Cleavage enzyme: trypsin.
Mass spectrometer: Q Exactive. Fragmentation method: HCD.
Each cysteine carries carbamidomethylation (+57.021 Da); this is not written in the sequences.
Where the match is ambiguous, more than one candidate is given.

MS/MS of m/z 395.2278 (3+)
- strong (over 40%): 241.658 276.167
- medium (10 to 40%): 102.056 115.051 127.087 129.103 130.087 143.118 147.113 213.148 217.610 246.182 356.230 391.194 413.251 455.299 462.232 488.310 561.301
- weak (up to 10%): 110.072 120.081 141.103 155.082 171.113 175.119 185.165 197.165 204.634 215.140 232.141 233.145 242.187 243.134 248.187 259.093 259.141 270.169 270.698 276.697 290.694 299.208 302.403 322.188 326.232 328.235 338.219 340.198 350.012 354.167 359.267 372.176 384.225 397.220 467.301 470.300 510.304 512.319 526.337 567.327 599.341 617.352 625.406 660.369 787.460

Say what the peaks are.
| m/z | ion |
|---|---|
| 147.113 | y1 +K |
| 246.182 | y2 +V |
| 359.267 | y3 +L |
| 488.310 | y4 +E |
| 617.352 | y5 +E |
| 787.460 | y7 +GL |
| 155.082 | b2 +GP |
| 397.220 | b3 +K(+114.04) |
| 567.327 | b5 +GL |
| 129.103 | y1-H2O |
| 130.087 | y1-NH3 |
| 470.300 | y4-H2O |
| 599.341 | y5-H2O |
| 127.087 | a2 |
| 354.167 | LEE-H2O internal |
| 372.176 | LEE internal |
| 413.251 | K(+114.04)GL internal |
| 510.304 | PK(+114.04)GL internal |
| 102.056 | immonium E |

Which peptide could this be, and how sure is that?
- GPK(+114.04)GLEELVK - confident, 99%

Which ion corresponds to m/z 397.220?
The peak at m/z 397.220 is the ion b3, which here means the first 3 residues (GPK), charge 1+.

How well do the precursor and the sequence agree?
By calculation the m/z is 395.2276, which means an error of +0.6 ppm.